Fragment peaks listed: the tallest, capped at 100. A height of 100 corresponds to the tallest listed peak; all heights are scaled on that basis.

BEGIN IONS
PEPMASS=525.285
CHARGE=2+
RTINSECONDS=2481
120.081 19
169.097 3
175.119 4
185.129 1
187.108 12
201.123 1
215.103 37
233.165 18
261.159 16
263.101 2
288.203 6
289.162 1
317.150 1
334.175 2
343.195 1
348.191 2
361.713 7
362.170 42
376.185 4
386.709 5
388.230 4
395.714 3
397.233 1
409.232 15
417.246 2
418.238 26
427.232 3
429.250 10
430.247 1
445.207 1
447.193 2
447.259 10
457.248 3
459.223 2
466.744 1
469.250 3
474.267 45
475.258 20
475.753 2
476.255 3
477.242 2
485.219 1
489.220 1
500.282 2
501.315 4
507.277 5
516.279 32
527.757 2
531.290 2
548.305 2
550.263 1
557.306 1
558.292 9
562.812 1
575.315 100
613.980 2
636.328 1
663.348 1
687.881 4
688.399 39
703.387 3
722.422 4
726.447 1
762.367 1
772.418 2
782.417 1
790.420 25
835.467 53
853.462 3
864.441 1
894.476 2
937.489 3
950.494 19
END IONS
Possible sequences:
  VDFLTGEIR - 0.99
PTMs: none; Chemical formula: C47H76N12O15; Theoretical neutral mass: 1048.5553 Da; Backbone bonds with an ion: 8 of 8
Explained peaks:
mz,ion
175.119,y1
288.203,y2
417.246,y3
474.267,y4
575.315,y5
688.399,y6
835.467,y7
418.238,y7++
950.494,y8
475.753,y8++
215.103,b2
362.170,b3
475.258,b4
762.367,b7
557.306,y5-H2O
409.232,y7-H2O++
466.744,y8-H2O++
457.248,b4-H2O
558.292,b5-H2O
187.108,a2
334.175,a3
447.259,a4
516.279,precursor-H2O++
233.165,internal-FL-CO
261.159,internal-FL
263.101,internal-DF
376.185,internal-DFL
120.081,immonium F

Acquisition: Conditions of this sample: run type: standard. The data were collected using HCD fragmentation. No biological sample was used; the peptides were synthesised.